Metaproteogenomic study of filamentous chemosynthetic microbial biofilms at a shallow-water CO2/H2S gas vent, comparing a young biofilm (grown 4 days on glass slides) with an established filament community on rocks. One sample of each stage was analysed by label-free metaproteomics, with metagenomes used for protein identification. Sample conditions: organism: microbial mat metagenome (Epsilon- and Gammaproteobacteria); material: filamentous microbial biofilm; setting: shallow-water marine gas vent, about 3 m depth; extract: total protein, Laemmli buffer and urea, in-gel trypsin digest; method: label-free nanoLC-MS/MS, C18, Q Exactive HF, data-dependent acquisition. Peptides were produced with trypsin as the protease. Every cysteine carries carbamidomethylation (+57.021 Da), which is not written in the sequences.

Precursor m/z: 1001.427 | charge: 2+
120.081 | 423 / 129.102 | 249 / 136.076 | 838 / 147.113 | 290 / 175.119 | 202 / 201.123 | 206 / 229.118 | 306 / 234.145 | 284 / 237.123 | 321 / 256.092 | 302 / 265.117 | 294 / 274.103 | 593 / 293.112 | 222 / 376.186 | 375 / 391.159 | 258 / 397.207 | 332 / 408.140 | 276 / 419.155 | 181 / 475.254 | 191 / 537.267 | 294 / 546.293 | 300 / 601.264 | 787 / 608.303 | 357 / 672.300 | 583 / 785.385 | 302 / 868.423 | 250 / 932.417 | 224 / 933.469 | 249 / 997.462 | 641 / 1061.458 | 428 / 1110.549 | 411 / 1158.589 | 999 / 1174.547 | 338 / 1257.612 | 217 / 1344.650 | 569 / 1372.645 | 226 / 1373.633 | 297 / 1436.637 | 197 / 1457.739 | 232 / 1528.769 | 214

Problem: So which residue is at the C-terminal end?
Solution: Residue: lysine (K).

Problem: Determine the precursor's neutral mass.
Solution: 2000.839 Da; that is (m/z − 1.00728) times 2.

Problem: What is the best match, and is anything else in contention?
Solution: GDTYEDFIEM[Oxidation]ISGMYSK [almost certain, 99%]

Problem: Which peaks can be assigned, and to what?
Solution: 120.081 -> imm F, 129.102 -> y_1-H2O, 136.076 -> imm Y, 147.113 -> y_1, 234.145 -> y_2, 256.092 -> b_3-H2O, 274.103 -> b_3, 376.186 -> int. DFI, 397.207 -> y_3, 408.140 -> int. YED, 419.155 -> b_4-H2O, 672.300 -> y_6, 785.385 -> y_7, 868.423 -> y_8-CH4SO, 932.417 -> y_8, 997.462 -> y_9-CH4SO, 1061.458 -> y_9, 1110.549 -> y_10-CH4SO, 1174.547 -> y_10, 1257.612 -> y_11-CH4SO, 1372.645 -> y_12-CH4SO, 1436.637 -> y_12

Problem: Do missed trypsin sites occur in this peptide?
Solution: Missed cleavages: none.